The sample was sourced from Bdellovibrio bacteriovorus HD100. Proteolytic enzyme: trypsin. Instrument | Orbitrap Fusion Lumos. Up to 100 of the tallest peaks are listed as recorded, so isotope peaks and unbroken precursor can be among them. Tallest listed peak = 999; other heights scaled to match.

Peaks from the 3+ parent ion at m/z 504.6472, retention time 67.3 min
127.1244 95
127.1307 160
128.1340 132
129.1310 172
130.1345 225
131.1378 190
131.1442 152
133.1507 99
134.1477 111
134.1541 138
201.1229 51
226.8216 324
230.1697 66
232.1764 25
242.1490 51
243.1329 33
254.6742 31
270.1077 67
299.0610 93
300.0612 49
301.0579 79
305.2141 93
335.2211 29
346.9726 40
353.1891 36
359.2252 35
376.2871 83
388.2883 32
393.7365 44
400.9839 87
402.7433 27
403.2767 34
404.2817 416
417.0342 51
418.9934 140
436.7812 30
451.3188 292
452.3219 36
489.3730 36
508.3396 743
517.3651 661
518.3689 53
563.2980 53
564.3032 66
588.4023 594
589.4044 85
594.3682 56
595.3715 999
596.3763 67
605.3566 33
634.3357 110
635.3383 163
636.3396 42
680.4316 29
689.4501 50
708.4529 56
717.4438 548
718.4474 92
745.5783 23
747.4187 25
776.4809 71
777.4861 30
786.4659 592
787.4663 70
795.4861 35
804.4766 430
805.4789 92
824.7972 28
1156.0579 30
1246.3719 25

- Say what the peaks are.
  451.3188,y1 +K[+304.2071]
508.3396,y2 +G
254.6742,y2++
595.3715,y3 +S
708.4529,y4 +L
795.4861,y5 +S
404.2817,b1 +[+304.2071]-V
517.3651,b2 +L
588.4023,b3 +A
717.4438,b4 +E
804.4766,b5 +S
786.4659,b5-H2O
376.2871,a1
489.3730,a2
689.4501,a4
776.4809,a5
201.1229,int(SL)
305.2141,whole tag
127.1244,reporter ion
127.1307,reporter ion
128.1340,reporter ion
129.1310,reporter ion
130.1345,reporter ion
131.1378,reporter ion
131.1442,reporter ion
133.1507,reporter ion
134.1477,reporter ion
134.1541,reporter ion
452.3219,y1 13C
518.3689,b2 13C
589.4044,b3 13C
596.3763,y3 13C
718.4474,b4 13C
777.4861,a5 13C
787.4663,b5-H2O 13C
805.4789,b5 13C

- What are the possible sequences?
  [+304.2071]-VLAESLSGK[+304.2071]
How sure: almost certain
Other possibilities: none

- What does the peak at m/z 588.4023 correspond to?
  The signal at m/z 588.4023 corresponds to b3, namely the first 3 residues (VLA), charge 1+.

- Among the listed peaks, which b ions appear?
  b1, b2, b3, b4 and b5.